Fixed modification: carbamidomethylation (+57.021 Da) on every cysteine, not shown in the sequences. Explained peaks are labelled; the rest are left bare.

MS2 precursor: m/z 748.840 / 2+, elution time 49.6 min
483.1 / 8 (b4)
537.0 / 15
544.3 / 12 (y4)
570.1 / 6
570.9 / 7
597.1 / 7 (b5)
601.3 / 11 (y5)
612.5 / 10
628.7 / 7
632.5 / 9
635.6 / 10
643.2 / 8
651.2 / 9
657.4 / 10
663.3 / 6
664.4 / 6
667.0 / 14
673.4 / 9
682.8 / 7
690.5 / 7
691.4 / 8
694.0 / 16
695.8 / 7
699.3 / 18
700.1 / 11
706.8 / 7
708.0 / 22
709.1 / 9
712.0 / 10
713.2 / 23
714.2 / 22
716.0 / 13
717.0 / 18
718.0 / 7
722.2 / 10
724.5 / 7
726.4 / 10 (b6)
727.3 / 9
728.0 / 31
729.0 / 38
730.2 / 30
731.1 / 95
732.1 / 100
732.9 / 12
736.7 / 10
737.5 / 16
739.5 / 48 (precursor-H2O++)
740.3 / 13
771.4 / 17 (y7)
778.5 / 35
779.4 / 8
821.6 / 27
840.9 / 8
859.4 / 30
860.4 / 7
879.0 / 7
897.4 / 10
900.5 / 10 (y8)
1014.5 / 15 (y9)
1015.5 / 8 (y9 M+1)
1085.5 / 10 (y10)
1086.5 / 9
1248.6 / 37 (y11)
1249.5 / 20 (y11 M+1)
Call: TM[Oxidation]YANEGLGSFYK [confident]
Molecular formula: C67H97N15O22S
Calculated monoisotopic mass: 1495.6653 Da
Bond coverage: 7 of 12
Residues the ladder does not order: T1-M2, G7-L8, S10-K13

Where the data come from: Enzyme: trypsin. Fragmentation used: CID. Fragment tolerance: 0.5 m/z.